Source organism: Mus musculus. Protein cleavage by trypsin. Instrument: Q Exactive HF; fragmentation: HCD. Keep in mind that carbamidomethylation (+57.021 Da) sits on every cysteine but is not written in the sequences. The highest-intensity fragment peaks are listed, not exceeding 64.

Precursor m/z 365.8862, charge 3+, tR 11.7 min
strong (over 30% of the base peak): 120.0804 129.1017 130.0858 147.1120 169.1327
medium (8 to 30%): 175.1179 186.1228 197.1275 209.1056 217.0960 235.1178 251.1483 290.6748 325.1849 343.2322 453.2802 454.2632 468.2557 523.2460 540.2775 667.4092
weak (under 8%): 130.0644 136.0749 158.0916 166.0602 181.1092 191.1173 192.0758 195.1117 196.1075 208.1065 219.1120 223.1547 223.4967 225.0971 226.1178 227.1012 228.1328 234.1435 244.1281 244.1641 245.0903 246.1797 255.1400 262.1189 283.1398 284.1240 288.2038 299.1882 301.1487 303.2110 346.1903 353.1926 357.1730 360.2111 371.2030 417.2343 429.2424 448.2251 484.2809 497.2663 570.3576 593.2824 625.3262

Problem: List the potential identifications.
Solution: KDGKPVQPVK - almost certain

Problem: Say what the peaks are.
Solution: 129.1017 y1-H2O | 130.0858 y1-NH3 | 147.1120 y1 | 226.1178 b2-H2O | 227.1012 b2-NH3 | 244.1281 b2 | 246.1797 y2 | 255.1400 b5-NH3^2 | 283.1398 b3-H2O | 284.1240 b3-NH3 | 301.1487 b3 | 325.1849 internal PVQ | 343.2322 y3 | 360.2111 precursor-NH3^3 | 429.2424 b4 | 453.2802 y4-H2O | 454.2632 y4-NH3 | 484.2809 y9^2 | 570.3576 y5 | 667.4092 y6